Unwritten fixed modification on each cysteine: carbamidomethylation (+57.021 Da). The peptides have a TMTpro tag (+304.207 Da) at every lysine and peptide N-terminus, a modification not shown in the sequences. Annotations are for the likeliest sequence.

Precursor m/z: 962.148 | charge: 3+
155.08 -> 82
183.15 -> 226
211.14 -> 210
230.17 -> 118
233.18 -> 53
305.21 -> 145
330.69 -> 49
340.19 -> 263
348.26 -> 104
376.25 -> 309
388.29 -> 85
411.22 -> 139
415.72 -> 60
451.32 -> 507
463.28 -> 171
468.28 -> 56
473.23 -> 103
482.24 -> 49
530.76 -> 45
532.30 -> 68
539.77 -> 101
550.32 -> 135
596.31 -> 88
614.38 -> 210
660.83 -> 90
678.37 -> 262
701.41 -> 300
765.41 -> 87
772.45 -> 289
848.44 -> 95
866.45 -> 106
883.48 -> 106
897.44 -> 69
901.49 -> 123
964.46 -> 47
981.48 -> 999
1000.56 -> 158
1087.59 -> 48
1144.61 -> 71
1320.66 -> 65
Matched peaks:
* 981.48 = b7
* 451.32 = y1
* 376.25 = b1
* 701.41 = y3
* 772.45 = y4
* 340.19 = internal-PLE
* 678.37 = b4
* 183.15 = internal-PL-CO
* 614.38 = y2
* 211.14 = internal-PL
* 463.28 = b2
* 1000.56 = y6
* 305.21 = intact tag
* 411.22 = internal-PLEA
* 550.32 = b3
* 901.49 = y5
* 866.45 = b6
* 883.48 = y5-H2O
* 348.26 = a1
* 848.44 = b6-H2O
* 765.41 = b5
* 1144.61 = y8
* 532.30 = b3-H2O
* 1320.66 = b10
* 1087.59 = y7
* 964.46 = b7-NH3
Sequence: ASSQSTDPLEAM[Oxidation]AMGSVEASYK (low, 55%); or ASSQSTDPLEAMAM[Oxidation]GSVEASYK (low, 45%)
Localization is not certain.
Neutral mass: 2883.422 Da

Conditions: The specimen is from Rattus norvegicus. Experimental condition: material: whole brain. Proteins were subjected to digestion with trypsin. Fragmentation: HCD; instrument: Orbitrap Fusion.